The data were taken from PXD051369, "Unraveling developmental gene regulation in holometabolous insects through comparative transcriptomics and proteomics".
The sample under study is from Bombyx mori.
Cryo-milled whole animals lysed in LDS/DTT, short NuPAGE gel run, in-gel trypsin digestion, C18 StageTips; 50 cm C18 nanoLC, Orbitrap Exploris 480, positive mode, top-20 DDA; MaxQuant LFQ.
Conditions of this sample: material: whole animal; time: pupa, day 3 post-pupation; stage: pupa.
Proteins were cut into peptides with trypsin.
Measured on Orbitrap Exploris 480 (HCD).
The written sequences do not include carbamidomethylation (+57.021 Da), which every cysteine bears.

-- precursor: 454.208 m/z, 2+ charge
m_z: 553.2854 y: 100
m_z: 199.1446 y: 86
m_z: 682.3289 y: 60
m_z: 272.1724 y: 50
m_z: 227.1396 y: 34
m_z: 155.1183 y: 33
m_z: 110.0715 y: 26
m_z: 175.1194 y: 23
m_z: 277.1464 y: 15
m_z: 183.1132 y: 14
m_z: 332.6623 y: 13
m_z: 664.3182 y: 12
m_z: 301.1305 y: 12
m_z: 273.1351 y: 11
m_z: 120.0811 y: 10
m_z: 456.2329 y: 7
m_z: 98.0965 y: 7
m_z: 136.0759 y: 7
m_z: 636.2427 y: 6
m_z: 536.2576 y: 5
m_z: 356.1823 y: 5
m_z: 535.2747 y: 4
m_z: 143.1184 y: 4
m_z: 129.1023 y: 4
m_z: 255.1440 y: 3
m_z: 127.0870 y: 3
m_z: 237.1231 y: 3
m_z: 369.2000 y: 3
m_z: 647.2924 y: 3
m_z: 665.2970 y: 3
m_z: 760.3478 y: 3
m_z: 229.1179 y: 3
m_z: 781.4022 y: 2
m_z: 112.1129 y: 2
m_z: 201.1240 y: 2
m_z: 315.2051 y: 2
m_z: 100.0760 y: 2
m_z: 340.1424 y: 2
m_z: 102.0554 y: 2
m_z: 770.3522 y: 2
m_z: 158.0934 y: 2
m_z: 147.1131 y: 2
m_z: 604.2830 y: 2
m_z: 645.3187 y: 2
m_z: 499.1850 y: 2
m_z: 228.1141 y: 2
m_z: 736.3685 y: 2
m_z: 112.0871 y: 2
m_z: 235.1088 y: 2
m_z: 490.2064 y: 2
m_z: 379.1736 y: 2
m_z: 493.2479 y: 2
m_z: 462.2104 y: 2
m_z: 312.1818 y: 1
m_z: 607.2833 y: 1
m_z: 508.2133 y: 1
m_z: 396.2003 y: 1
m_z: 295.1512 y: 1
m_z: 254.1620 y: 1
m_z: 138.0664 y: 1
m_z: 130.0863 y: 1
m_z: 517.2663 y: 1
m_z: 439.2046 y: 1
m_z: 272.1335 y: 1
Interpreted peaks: y1 (175.1194) | y2 (272.1724) | y5 (607.2833) | y6 (770.3522) | b2 (301.1305) | b5 (636.2427) | y1-NH3 (158.0934) | y2-H2O (254.1620) | y2-NH3 (255.1440) | b3-H2O (340.1424) | a2 (273.1351) | internal YGYD (499.1850) | imm(H) (110.0715) | imm(R-NH3) (112.0871) | imm(Y) (136.0759)
ID: HYGYDPR
Posterior probability: 98%
Share of listed intensity explained: 24% | Bonds covered: 4 of 6 | Protein match: Chitin-binding type-2 domain-containing protein (A0A8R2AI89) | Protein positions: 155-161 | Species: Bombyx mori